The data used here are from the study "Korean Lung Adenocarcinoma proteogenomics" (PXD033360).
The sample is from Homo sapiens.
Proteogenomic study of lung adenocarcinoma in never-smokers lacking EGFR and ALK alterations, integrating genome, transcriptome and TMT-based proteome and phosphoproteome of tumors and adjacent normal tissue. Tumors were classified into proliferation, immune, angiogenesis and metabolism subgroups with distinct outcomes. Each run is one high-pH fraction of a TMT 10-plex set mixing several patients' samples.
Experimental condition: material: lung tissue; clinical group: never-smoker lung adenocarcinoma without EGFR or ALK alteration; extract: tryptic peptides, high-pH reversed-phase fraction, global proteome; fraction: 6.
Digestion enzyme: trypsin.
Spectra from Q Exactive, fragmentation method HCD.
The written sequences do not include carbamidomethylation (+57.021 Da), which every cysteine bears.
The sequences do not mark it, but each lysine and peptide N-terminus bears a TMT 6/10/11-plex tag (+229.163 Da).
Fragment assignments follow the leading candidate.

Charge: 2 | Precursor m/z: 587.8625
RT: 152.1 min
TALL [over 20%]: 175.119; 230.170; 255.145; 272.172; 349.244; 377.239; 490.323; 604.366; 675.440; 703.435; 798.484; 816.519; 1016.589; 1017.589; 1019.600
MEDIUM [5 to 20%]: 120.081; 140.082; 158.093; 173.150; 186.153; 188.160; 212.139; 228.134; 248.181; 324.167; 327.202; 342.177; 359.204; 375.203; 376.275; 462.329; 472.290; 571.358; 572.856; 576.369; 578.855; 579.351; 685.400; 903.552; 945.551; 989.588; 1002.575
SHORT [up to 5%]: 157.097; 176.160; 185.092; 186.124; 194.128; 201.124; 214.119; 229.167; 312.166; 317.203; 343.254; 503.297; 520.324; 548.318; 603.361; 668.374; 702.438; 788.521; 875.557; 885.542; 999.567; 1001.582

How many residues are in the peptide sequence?
8 residues in total.

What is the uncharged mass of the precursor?
It is 1173.710 Da, since (m/z − 1.00728) × 2 gives that value.

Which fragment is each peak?
175.12 is y1 +R, 272.17 is y2 +P, 359.20 is y3 +S, 472.29 is y4 +L, 571.36 is y5 +V, 685.40 is y6 +N, 798.48 is y7 +L, 377.24 is b1 +F, 490.32 is b2 +L, 604.37 is b3 +N, 703.44 is b4 +V, 816.52 is b5 +L, 903.55 is b6 +S, 158.09 is y1-17, 255.15 is y2-17, 342.18 is y3-17, 228.13 is y4-17(2+), 668.37 is y6-17, 885.54 is b6-18, 349.24 is a1, 462.33 is a2, 576.37 is a3, 675.44 is a4, 788.52 is a5, 875.56 is a6, 578.86 is parent-18(2+), 579.35 is parent-17(2+), 157.10 is int SP-28, 185.09 is int SP, 186.12 is int NV-28, 201.12 is int LS, 214.12 is int NV, 327.20 is int LNV, 120.08 is F immonium, 230.17 is tag ion

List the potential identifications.
- FLNVLSPR 0.99

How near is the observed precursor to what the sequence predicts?
The theoretical m/z is 587.8609, which gives an error of +2.7 ppm.

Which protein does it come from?
Insulin-like growth factor-binding protein 3 (IGFBP3, P17936), residues 226 to 233.

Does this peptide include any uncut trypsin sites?
No missed sites.

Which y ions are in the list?
y1, y2, y3, y4, y5, y6 and y7.